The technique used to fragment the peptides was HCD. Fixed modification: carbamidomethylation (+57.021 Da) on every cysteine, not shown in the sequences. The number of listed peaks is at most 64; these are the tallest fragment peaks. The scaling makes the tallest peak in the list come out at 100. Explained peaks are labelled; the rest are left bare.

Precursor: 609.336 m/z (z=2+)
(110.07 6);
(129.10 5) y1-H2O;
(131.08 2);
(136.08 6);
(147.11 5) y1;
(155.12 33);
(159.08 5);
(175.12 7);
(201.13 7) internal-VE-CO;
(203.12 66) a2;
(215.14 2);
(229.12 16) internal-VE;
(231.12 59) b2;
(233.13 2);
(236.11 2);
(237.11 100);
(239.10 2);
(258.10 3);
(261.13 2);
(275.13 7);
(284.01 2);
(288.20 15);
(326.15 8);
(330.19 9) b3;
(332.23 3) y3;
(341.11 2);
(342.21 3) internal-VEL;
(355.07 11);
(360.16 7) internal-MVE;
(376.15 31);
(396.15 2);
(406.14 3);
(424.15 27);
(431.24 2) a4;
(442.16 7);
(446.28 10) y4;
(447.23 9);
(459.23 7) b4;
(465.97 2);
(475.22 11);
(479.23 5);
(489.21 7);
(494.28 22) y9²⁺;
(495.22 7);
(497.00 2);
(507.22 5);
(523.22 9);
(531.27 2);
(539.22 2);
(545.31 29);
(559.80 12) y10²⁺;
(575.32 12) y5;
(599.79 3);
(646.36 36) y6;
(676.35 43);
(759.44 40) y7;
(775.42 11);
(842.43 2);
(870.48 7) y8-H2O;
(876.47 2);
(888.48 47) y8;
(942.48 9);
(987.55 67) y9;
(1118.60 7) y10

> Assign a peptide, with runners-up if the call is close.
* VMVELAENGKK, 99%

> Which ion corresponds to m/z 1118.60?
Identity of m/z 1118.60: y10 - the last 10 residues (MVELAENGKK), charge 1+.

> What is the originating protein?
Myosin-10 (MYH10, P35580), residues 58 to 68.

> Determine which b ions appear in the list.
b2, b3 and b4.